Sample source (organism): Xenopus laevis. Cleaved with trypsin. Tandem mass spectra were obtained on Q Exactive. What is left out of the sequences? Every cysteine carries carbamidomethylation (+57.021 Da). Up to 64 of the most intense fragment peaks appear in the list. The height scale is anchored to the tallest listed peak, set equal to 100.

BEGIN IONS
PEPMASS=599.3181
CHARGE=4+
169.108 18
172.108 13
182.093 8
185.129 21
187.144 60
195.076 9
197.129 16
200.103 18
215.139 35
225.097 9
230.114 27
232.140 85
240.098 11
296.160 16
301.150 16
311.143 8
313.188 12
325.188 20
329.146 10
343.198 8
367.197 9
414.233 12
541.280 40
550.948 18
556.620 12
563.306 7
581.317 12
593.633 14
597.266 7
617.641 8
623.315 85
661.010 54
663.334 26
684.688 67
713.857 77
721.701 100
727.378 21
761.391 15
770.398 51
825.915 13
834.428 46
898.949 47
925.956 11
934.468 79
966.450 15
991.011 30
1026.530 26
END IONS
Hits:
1. LTQALAEQLTKPARFEYSN[+0.9840]GR - 98%
Modified residues: deamidation on N19
Formula: C105H168N30O34
Monoisotopic mass: 2393.2339 Da
Share of listed intensity explained: 85%
Bond coverage: 11 of 20
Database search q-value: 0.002
Residues whose order the peaks leave open: L1-T2, K11-E16, Y17-N19, G20-R21
Marked peaks: 232.140 (y2), 597.266 (y5), 663.334 (y11^2), 713.857 (y12^2), 770.398 (y13^2), 834.428 (y14^2), 556.620 (y14^3), 898.949 (y15^2), 934.468 (y16^2), 623.315 (y16^3), 991.011 (y17^2), 661.010 (y17^3), 1026.530 (y18^2), 684.688 (y18^3), 727.378 (y19^3), 215.139 (b2), 343.198 (b3), 414.233 (b4), 721.701 (b19^3), 761.391 (y13-18^2), 825.915 (y14-17^2), 925.956 (y16-17^2), 197.129 (b2-18), 325.188 (b3-18), 187.144 (a2), 172.108 (int QA-28), 185.129 (int AL), 200.103 (int QA), 230.114 (int TQ), 301.150 (int TQA), 313.188 (int QAL), 329.146 (int AEQ)